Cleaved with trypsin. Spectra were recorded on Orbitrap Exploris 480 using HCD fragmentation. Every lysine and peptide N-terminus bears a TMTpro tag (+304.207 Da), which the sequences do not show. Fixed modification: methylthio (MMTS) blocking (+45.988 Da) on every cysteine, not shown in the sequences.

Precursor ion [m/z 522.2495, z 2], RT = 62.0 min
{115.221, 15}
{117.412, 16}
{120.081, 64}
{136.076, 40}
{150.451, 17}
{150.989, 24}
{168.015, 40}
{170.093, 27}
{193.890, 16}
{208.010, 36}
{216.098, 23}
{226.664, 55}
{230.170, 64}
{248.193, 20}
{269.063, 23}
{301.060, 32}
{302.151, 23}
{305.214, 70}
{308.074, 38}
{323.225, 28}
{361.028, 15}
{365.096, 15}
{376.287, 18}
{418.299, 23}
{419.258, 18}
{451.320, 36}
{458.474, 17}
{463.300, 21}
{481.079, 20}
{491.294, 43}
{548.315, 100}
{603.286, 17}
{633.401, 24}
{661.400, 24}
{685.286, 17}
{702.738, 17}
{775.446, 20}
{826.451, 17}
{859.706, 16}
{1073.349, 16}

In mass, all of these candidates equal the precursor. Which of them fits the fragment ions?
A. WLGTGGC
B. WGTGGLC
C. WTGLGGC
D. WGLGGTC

D, sequence WGLGGTC.

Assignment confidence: 95%
Ions assigned:
168.015	y1
216.098	internal GGT
269.063	y2
305.214	intact tag
308.074	y3-18
365.096	y4-18
463.300	a1
491.294	b1
548.315	b2
633.401	a3
661.400	b3
775.446	b5